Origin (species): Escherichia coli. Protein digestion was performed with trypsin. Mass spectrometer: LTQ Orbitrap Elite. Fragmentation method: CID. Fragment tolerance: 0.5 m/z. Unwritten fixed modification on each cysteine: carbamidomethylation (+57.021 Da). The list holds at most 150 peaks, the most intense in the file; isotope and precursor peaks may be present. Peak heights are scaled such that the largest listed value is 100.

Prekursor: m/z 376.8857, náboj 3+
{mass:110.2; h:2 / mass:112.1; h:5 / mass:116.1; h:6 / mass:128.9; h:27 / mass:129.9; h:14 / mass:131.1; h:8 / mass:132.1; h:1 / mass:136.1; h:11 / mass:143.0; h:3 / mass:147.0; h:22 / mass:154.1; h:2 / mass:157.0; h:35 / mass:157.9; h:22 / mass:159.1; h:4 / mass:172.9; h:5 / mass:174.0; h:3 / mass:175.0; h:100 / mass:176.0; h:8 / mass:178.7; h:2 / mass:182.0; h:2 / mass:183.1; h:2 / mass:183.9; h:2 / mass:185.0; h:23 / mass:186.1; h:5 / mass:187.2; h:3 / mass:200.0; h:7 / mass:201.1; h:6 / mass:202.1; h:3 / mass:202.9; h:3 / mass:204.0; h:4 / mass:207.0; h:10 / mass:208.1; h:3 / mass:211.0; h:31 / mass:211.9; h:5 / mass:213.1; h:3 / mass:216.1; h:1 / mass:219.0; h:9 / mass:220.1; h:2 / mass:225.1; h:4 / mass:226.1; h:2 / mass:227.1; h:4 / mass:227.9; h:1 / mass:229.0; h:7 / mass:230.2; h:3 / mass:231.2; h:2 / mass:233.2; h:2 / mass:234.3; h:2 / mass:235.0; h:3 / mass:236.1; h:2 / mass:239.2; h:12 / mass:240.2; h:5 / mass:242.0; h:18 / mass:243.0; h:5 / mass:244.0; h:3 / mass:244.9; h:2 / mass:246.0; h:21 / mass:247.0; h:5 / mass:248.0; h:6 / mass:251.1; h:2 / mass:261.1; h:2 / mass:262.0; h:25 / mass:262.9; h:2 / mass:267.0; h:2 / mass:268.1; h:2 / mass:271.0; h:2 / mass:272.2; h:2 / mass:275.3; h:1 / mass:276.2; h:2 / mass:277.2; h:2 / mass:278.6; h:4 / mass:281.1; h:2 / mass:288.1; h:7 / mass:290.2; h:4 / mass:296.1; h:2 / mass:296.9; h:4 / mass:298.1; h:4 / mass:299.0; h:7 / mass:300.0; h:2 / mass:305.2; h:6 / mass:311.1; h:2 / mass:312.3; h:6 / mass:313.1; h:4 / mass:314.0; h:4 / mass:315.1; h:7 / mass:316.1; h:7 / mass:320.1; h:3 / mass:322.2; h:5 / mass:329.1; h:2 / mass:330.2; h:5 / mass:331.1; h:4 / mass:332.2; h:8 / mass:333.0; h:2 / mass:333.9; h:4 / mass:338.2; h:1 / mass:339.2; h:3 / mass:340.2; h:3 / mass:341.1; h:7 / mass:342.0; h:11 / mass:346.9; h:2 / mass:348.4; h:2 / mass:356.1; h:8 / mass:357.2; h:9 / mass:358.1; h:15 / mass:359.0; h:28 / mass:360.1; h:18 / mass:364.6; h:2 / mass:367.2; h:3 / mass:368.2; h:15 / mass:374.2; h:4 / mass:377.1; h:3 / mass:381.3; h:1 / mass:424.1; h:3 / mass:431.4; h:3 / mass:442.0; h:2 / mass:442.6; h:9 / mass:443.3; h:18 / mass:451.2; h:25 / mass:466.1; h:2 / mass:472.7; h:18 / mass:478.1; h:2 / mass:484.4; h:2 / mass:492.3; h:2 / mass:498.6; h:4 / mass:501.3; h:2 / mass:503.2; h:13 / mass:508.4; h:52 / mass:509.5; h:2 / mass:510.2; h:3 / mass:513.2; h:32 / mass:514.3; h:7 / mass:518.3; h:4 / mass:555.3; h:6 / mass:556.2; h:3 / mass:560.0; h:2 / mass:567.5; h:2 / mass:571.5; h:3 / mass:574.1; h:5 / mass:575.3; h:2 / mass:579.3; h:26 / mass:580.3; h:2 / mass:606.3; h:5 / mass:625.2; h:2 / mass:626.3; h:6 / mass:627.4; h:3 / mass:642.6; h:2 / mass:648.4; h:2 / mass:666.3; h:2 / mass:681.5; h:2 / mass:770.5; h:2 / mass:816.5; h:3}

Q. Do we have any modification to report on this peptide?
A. No.

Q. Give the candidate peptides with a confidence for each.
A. {"IAKLEAEQAR": "confident"}

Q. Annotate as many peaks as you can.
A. y1 at 175.0, b2 at 185.0, y2 at 246.0, y3-NH3 at 357.2, y3 at 374.2, b8++ at 442.6, y8++ at 472.7, y4 at 503.2, y9++ at 508.4, b5 at 555.3, b6 at 626.3, b6 iso1 at 627.4

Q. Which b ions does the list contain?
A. b2, b5, b6 and b8.

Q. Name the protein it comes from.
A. Recombination-associated protein RdgC (rdgC, Q8XEA1), residues 88 to 97.

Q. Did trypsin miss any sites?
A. 1 altogether: after K3.